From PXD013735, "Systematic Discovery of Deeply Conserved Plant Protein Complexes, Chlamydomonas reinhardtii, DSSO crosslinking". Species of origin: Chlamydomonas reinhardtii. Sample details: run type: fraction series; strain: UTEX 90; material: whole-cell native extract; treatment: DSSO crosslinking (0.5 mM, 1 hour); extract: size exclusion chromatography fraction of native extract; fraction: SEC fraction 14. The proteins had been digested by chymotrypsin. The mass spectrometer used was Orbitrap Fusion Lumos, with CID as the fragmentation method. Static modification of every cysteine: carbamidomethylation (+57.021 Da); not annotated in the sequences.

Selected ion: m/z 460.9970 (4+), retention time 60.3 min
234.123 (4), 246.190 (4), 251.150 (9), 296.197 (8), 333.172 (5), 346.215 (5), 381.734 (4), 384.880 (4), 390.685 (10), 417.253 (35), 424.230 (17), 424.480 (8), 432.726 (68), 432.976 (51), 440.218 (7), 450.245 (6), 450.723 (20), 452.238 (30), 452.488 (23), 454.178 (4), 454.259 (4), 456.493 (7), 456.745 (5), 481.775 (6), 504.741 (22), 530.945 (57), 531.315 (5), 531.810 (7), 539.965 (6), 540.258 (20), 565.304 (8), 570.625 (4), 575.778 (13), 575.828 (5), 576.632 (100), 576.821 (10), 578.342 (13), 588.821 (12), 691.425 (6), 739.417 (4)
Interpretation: LHREEDVEAALKRAGF
Probability correct: 0.99
PTMs: none
Calculated mass: 1839.9591 Da
Matched intensity: 72%
Backbone bonds with an ion: 10 of 15
From protein: Magnesium-protoporphyrin IX methyltransferase C-terminal domain-containing protein (CHLRE_12g498550v5, A8JGJ6)
Species: Chlamydomonas reinhardtii
Measured neutral mass: 1839.959 Da
Stretches of unproven order: R3-E5, R13-F16
Ion assignments: b2 at 251.150, b5^2 at 333.172, y6^2 at 346.215, y7^2 at 381.734, b6^2 at 390.685, y8^2 at 417.253, y15^4 at 432.726, y15^4 isotope at 432.976, b7^2 at 440.218, y4 at 450.245, p-18^4 at 456.493, p-17^4 at 456.745, y9^2 at 481.775, b8^2 at 504.741, y14^3 at 530.945, b9^2 at 540.258, b10^2 at 575.778, y15^3 at 576.632, y5 at 578.342, y11^2 at 588.821, y6 at 691.425